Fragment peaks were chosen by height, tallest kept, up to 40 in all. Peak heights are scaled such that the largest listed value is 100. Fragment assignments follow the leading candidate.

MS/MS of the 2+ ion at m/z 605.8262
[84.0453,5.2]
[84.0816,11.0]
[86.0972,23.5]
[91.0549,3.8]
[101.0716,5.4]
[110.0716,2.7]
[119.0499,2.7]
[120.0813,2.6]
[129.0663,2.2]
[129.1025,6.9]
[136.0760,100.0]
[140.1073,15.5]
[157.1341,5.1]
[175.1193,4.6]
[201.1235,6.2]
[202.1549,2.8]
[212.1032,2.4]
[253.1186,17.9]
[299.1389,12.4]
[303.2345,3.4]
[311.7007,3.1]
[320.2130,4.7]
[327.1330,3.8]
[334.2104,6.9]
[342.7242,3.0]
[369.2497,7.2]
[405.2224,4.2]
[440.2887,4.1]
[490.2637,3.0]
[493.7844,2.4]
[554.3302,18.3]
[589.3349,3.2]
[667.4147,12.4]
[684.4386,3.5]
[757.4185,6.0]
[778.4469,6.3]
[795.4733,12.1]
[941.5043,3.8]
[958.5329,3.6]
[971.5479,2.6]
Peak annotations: 253.1186 = y_2 +YA; 369.2497 = b_2 +K[Propionyl]K[Propionyl]; 440.2887 = b_3 +A; 554.3302 = b_4 +N; 667.4147 = b_5 +L; 334.2104 = b_5^2+; 795.4733 = b_6 +Q; 958.5329 = b_7 +Y; 778.4469 = b_6-NH3; 941.5043 = b_7-NH3; 157.1341 = a_1; 299.1389 = internal YY-CO; 327.1330 = internal YY; 84.0453 = imm Q-NH3; 86.0972 = imm L/I; 101.0716 = imm Q; 136.0760 = imm Y
Ranked matches:
1. K[Propionyl]K[Propionyl]ANLQYYA (uncertain)
2. [Propionyl]-KK[Propionyl]ANLQYYA (uncertain)
The fragments leave the site open.
Taxon: Homo sapiens
Neutral mass: 1209.638 Da

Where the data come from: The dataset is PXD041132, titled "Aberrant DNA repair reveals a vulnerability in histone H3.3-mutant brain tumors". The sample is from Homo sapiens. Recorded for this sample: strain: U2OS; material: cells (histone gel bands from total extract). For digestion, trypsin was used. Acquisition details: instrument Q Exactive HF, fragmentation HCD.